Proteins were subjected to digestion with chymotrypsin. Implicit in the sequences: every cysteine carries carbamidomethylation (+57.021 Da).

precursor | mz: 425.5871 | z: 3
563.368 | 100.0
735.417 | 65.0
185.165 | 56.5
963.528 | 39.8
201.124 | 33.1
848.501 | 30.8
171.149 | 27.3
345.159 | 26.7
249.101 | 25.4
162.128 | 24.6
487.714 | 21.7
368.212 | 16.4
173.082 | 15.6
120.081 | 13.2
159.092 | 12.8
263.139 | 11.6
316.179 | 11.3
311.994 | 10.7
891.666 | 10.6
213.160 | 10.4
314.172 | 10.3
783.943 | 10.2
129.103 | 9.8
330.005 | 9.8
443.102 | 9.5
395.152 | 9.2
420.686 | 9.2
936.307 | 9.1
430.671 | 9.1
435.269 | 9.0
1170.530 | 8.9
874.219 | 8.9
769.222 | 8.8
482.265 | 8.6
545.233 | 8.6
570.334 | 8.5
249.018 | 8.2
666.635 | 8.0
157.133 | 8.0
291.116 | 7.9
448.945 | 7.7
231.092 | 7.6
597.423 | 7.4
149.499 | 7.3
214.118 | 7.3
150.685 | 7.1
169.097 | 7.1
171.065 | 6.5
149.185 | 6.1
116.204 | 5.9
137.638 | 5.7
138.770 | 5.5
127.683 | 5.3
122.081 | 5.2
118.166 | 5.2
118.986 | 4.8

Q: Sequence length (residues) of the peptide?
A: 11 residues.

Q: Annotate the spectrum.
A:
120.081 imm. F
185.165 a2
213.160 b2
314.172 internal VVD
368.212 y6 2+
435.269 y3
482.265 y8 2+
563.368 y4
735.417 y6
848.501 y7
963.528 y8

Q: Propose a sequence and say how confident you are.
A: {"LVVDIGDKRLF": "near certain"}